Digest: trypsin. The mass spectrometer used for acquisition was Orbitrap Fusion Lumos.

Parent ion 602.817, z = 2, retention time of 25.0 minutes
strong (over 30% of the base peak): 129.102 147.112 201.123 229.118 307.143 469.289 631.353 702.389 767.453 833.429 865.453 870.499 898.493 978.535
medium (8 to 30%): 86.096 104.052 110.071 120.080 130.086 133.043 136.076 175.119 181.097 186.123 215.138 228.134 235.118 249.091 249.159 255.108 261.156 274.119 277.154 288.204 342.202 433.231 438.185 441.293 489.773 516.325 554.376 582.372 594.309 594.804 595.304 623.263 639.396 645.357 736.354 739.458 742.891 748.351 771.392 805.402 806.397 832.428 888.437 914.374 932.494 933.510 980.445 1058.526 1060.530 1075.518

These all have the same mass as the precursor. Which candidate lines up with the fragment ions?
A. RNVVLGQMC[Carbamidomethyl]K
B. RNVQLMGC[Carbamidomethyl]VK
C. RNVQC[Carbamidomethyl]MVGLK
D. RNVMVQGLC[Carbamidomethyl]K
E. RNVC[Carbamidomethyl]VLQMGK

Pick A, RNVVLGQMC[Carbamidomethyl]K. The b and y ions that match come to 11 for A, 2 for B, 2 for C, 4 for D and 2 for E.

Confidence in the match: 0.99
Peaks accounted for:
  147.112 y(1)
  307.143 y(2)
  438.185 y(3)
  623.263 y(5)
  736.354 y(6)
  469.289 b(4)
  582.372 b(5)
  639.396 b(6)
  767.453 b(7)
  898.493 b(8)
  1058.526 b(9)
  129.102 y(1)-H2O
  130.086 y(1)-NH3
  441.293 a(4)
  554.376 a(5)
  739.458 a(7)
  870.499 a(8)
  594.309 precursor-NH3++
  86.096 imm L/I
  104.052 imm M
  133.043 imm C(cam)